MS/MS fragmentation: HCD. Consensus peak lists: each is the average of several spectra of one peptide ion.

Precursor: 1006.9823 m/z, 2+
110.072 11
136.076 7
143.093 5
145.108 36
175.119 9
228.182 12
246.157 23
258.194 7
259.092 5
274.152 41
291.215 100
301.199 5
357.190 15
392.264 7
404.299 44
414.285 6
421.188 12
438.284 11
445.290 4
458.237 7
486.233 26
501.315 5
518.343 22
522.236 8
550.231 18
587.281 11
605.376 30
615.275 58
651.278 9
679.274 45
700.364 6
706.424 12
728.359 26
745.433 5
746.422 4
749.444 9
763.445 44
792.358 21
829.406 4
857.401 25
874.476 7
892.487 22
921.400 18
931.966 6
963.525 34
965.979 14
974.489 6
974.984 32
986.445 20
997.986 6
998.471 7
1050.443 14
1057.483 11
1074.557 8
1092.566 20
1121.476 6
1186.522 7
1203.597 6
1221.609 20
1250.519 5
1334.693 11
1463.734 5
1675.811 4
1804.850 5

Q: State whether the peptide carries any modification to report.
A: Yes, the peptide is modified: an iTRAQ 4-plex tag on the N-terminus, oxidation on M2 and an iTRAQ 4-plex tag on K15.

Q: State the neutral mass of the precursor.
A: Applying (m/z − 1.00728) × 2 yields 2011.950 Da.

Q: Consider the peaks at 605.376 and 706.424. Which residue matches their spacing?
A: The peaks are 101.048 apart, matching threonine (T) with residue mass 101.048.

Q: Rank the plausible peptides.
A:
* [+144.1021]-EM[+15.9949]EELEEAEGTSNLK[+144.1021] [almost certain]

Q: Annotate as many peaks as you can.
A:
| m/z | ion |
|---|---|
| 291.215 | y1 |
| 615.275 | b4-CH4SO |
| 679.274 | b4 |
| 763.445 | y6 |
| 404.299 | y2 |
| 274.152 | b1 |
| 145.108 | intact tag |
| 963.525 | y8 |
| 974.984 | precursor-CH4SO++ |
| 605.376 | y4 |
| 728.359 | b5-CH4SO |
| 486.233 | b3-CH4SO |
| 857.401 | b6-CH4SO |
| 246.157 | a1 |
| 892.487 | y7 |
| 518.343 | y3 |
| 792.358 | b5 |
| 986.445 | b7-CH4SO |
| 1221.609 | y10 |
| 1092.566 | y9 |
| 550.231 | b3 |
| 921.400 | b6 |
| 357.190 | b2-CH4SO |
| 1050.443 | b7 |
| 421.188 | b2 |
| 706.424 | y5 |
| 1057.483 | b8-CH4SO |
| 1334.693 | y11 |
| 651.278 | a4 |
| 522.236 | a3 |
| 1074.557 | y9-H2O |
| 1186.522 | b9-CH4SO |
| 998.471 | precursor-NH3++ |
| 874.476 | y7-H2O |
| 997.986 | precursor-H2O++ |
| 1121.476 | b8 |
| 1203.597 | y10-H2O |
| 745.433 | y6-H2O |
| 1463.734 | y12 |
| 501.315 | y3-NH3 |
| 1250.519 | b9 |
| 259.092 | internal EE |
| 1675.811 | y14-CH4SO |
| 746.422 | y6-NH3 |

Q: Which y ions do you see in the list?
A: y1, y2, y3, y4, y5, y6, y7, y8, y9, y10, y11 and y12.

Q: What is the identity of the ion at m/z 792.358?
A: That's b5 at m/z 792.358, in other words the first 5 residues (EMEEL), charge 1+.